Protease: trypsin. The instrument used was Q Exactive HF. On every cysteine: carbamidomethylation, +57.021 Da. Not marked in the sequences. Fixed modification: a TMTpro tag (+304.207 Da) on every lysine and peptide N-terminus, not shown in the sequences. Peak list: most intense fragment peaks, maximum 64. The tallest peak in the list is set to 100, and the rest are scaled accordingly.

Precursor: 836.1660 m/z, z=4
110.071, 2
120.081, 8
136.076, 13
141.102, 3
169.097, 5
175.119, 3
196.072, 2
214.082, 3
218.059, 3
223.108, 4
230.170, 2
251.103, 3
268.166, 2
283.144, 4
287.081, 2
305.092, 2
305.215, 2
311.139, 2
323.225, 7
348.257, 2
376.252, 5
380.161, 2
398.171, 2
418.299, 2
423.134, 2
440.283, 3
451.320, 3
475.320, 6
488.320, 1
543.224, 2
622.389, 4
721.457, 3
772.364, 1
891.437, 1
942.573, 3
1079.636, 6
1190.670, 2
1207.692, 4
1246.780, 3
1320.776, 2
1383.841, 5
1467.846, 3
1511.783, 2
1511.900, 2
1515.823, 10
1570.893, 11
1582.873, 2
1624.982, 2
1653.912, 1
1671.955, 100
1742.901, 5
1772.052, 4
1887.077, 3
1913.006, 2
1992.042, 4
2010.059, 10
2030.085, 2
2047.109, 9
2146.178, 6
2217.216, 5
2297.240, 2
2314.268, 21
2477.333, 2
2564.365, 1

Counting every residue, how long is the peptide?
25 residues long.

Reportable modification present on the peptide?
Negative.

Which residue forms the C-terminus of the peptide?
R, that is, arginine.

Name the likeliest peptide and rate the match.
GCSYFYSYPAVCDFLQHNNLLSILR [confident, 99%]

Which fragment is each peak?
[(110.071, "imm H"), (120.081, "imm F"), (136.076, "imm Y"), (175.119, "y1"), (268.166, "int(PAV)"), (305.215, "tag ion"), (380.161, "int(SYF-H2O)"), (398.171, "int(SYF)"), (423.134, "int(CDF)"), (488.320, "y4"), (543.224, "int(PAVCD)"), (772.364, "b4"), (942.573, "y8"), (1079.636, "y9"), (1190.670, "y10-NH3"), (1207.692, "y10"), (1320.776, "y11"), (1467.846, "y12"), (1582.873, "y13"), (1742.901, "y14"), (1913.006, "y16"), (1992.042, "y17-H2O"), (2010.059, "y17")]

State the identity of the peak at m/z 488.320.
The ion at m/z 488.320 is y4, corresponding to the last 4 residues (SILR), charge 1+.

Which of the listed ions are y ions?
y1, y4, y8, y9, y10, y11, y12, y13, y14, y16 and y17.

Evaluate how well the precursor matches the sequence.
Computed m/z 836.1656, giving +0.5 ppm error.